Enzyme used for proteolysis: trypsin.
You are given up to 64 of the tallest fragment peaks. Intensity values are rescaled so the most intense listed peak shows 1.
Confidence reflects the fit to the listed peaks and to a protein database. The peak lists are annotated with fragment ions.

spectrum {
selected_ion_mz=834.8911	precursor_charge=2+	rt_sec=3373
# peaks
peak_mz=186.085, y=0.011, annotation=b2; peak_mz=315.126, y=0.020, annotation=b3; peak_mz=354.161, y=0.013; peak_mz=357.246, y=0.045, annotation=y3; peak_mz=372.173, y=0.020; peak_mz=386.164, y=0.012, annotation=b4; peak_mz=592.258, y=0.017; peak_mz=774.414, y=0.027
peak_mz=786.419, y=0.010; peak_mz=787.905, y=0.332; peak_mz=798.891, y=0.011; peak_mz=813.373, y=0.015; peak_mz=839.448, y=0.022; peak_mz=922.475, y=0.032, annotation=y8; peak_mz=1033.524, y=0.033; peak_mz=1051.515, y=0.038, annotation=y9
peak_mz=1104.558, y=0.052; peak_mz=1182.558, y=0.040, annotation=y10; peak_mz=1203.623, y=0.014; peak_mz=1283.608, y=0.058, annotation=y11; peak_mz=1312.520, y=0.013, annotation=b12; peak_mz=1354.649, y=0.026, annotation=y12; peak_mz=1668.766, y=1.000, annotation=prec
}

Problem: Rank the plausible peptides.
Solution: ANEATMEGYDVMPIK
Confidence: 90%
Other candidates: none in contention

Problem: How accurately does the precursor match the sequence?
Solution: Theoretical m/z 834.8840; mass error +8.5 ppm.

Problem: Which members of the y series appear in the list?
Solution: y3, y8, y9, y10, y11 and y12.

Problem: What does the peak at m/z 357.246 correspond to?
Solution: That peak, m/z 357.246, is y3: the last 3 residues (PIK), charge 1+.

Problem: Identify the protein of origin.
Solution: Adenosylhomocysteinase (ahcY, A0A1N5SY94), residues 236 to 250.